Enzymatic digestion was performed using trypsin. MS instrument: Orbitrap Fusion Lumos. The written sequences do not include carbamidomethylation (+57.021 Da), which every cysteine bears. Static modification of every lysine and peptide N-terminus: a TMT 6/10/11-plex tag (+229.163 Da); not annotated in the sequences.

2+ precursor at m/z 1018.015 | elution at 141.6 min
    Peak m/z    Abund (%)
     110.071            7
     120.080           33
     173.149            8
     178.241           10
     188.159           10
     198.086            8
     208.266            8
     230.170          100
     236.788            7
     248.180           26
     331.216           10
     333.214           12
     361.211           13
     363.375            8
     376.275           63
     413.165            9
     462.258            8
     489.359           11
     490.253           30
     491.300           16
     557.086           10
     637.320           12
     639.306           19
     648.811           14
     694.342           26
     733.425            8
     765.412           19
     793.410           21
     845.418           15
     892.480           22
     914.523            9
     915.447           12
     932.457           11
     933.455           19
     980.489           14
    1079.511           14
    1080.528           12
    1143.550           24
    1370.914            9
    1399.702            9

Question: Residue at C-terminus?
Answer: K = lysine.

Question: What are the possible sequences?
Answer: MEFGVVYSCLEDK - secure

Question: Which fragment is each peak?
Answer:
ion	m/z
F immonium	120.08
whole tag	230.17
a1	333.21
b1	361.21
y1	376.28
a2	462.26
b2	490.25
y2	491.30
b3	637.32
b4	694.34
y4	733.43
a5	765.41
b5	793.41
b6	892.48
y6	980.49
y7	1143.55

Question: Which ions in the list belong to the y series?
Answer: y1, y2, y4, y6 and y7.

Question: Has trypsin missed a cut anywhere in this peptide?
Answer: No missed cleavages.

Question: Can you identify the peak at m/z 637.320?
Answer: The ion b3 gives the peak at m/z 637.320; it corresponds to the first 3 residues (MEF), charge 1+.